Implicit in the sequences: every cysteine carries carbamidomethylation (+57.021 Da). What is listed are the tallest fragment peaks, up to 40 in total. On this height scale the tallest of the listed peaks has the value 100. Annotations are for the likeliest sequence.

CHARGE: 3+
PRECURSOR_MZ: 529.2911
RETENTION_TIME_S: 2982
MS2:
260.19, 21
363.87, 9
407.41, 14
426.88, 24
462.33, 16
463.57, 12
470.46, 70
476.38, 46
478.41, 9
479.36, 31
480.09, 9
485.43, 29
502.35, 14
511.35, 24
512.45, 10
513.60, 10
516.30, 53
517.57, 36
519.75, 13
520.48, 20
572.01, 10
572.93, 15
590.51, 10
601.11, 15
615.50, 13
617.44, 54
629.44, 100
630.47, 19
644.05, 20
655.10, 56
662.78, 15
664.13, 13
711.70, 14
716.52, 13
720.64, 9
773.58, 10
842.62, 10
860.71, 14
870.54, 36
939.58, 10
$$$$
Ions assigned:
y4 502.35
y5 +D 617.44
y6 +V 716.52
y7 +G 773.58
y9(2+) +PS 479.36
b4 516.30
b5 +L 629.44
b6(2+) +P 363.87
b7(2+) +S 407.41
b8 +G 870.54
b12(2+) 664.13
b13(2+) +I 720.64
y9-H2O 939.58
y9-H2O(2+) 470.46
b8-H2O(2+) 426.88
b9-H2O(2+) 476.38
b11-H2O(2+) 590.51
b12-H2O(2+) 655.10
y2 or a2 260.19
b9(2+) or y4-NH3 485.43
b5 isotope 630.47
Peptide call: MRLDLPSGVDIEIK (0.99)
PTMs: none | Error: -1.9 ppm | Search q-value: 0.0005 | Protein's organism: Bacillus subtilis

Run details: The analysed material came from Bacillus subtilis subsp. subtilis str. 168. Sample conditions: strain: 168 trp+; material: cells (intracellular proteins); extract: Lys-C digest; method: LTQ Orbitrap Elite, CID. Fragmentation | CID. Expect fragment mass errors of up to 0.5 m/z.